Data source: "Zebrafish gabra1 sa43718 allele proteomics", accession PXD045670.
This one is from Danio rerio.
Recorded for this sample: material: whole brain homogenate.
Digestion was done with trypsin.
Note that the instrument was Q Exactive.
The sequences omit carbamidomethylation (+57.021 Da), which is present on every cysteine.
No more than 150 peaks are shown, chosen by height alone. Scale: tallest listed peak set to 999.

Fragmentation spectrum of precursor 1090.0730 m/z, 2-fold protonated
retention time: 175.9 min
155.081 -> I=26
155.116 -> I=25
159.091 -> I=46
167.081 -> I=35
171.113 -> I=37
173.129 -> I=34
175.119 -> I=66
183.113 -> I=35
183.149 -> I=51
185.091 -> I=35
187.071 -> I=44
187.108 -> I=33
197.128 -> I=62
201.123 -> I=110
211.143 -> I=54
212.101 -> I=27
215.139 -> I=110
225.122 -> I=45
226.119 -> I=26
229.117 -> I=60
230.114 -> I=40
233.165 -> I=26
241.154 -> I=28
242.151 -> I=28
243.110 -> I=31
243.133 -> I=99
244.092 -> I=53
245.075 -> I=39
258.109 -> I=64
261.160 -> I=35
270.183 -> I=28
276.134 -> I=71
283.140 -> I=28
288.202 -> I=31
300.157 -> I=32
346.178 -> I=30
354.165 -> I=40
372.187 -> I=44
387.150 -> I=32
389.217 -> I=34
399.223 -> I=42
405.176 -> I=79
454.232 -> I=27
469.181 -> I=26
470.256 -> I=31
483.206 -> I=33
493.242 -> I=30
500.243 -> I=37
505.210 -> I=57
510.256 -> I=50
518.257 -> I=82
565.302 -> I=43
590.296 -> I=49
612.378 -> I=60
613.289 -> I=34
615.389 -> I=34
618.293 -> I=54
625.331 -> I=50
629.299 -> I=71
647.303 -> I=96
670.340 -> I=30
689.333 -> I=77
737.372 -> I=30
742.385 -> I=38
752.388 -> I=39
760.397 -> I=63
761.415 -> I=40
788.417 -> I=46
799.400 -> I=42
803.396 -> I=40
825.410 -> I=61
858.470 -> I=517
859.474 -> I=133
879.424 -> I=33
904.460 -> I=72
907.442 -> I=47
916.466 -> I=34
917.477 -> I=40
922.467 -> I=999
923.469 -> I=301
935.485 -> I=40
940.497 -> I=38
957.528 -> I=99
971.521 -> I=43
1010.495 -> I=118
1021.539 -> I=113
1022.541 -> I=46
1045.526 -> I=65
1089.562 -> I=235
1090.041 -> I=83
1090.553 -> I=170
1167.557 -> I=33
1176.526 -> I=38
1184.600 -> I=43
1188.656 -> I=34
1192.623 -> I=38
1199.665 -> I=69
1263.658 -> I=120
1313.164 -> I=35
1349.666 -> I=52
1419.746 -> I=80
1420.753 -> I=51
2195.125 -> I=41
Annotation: 215.139 a2; 225.122 b2-H2O; 243.133 b2; 270.183 int(LGV); 300.157 int(ELG); 372.187 b3-H2O; 389.217 int(LFQ); 399.223 int(ELGV); 405.176 int(FQE); 500.243 b4-H2O; 505.210 int(PPYM[+15.9949]); 518.257 b4; 565.302 y5; 618.293 int(PPYM[+15.9949]I); 629.299 b5-H2O; 647.303 b5; 689.333 int(PPYM[+15.9949]IA); 742.385 b6-H2O; 760.397 b6; 761.415 y7-CH4SO; 799.400 b7-H2O; 825.410 y7; 858.470 y8-CH4SO; 859.474 y8-CH4SO isotope; 904.460 y8-H2O; 916.466 b8; 917.477 b8 isotope; 922.467 y8; 923.469 y8 isotope; 1021.539 y9; 1022.541 y9 isotope; 1045.526 b9; 1199.665 y11-CH4SO; 1263.658 y11; 1419.746 y13; 1420.753 y13 isotope
Proposed sequence: ELFQELGVEIVPPYM[+15.9949]IASK
Match confidence: 99%
Next best: none
Formula: C101H159N21O30S
Precursor mass error: +1.5 ppm
Explained intensity: 55%
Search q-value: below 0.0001
Protein match: Actin-like protein 6A (actl6a, A0A8M2BD91)
Protein positions: 208-226
Species: Danio rerio
Precursor neutral mass: 2178.131 Da
Order not shown by the fragments: E1-L2, F3-Q4, G7-V8, P13-Y14, M15-K19